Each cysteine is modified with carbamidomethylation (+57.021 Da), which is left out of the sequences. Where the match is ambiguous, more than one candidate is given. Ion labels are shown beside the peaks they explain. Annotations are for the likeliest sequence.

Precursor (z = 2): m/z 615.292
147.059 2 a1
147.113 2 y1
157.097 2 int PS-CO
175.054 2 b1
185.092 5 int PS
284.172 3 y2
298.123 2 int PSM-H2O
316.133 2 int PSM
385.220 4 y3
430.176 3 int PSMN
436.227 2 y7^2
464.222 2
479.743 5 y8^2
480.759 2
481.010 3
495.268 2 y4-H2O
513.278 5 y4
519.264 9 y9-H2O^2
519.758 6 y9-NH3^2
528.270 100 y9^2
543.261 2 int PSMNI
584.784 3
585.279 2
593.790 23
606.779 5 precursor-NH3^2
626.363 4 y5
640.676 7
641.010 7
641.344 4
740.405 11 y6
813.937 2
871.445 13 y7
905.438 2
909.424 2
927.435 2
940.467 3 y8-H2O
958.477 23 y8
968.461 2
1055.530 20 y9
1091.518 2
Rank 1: (carb)-MPSMNIQTHK
How sure: 90%
Other possibilities: none found
Modified residues: carbamylation on the N-terminus
Bond coverage: 9 of 9
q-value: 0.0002
Order not fixed by the main ion series: none

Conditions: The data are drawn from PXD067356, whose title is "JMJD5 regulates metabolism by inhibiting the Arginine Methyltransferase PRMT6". Species listed for the study: Homo sapiens and Mus musculus. Experimental condition: genotype: JMJD5 wild type. The protein sample was treated with trypsin for digestion. The peptide ions were fragmented by HCD; the mass spectrometer was Orbitrap Fusion Lumos.